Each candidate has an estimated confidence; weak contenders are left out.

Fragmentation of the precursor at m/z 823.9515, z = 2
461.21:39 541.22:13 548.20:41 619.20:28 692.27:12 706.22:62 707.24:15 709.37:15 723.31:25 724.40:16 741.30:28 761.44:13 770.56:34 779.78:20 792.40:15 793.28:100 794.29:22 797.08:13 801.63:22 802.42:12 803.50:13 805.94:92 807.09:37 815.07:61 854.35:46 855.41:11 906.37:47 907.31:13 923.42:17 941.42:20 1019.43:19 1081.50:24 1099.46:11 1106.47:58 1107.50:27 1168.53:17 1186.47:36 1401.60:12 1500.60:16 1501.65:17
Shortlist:
1) LDQAISLLSSASSQVK	0.99
Modified residues: none
Chemical formula: C70H123N19O26
Precursor error: -0.1 ppm
From protein: Beta-barrel assembly-enhancing protease (bepA, Q8XAD2)
Protein positions: 443-458
Precursor neutral mass: 1645.888 Da
What each peak is: y4 = 461.21, b5 = 541.22, y5 = 548.20, y6 = 619.20, y7 = 706.22, y7 isotope = 707.24, b7-H2O = 723.31, b7 = 741.30, y8 = 793.28, y8 isotope = 794.29, prec-H2O++ = 815.07, b8 = 854.35, b8 isotope = 855.41, y9 = 906.37, y9 isotope = 907.31, b9-H2O = 923.42, b9 = 941.42, y10 = 1019.43, b11-H2O = 1081.50, b11 = 1099.46, y11 = 1106.47, y11 isotope = 1107.50, b12-H2O = 1168.53, b12 = 1186.47, b14 = 1401.60, b15 = 1500.60, b15 isotope = 1501.65

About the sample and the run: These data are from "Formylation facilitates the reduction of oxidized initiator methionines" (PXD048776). Source species: Escherichia coli. Experimental condition: method: C18 nanoLC, Orbitrap Fusion Lumos, positive mode, DDA CID. The protein sample was treated with trypsin for digestion. The data were collected using CID fragmentation. Fragments were measured at unit resolution, so match them within 0.5 m/z.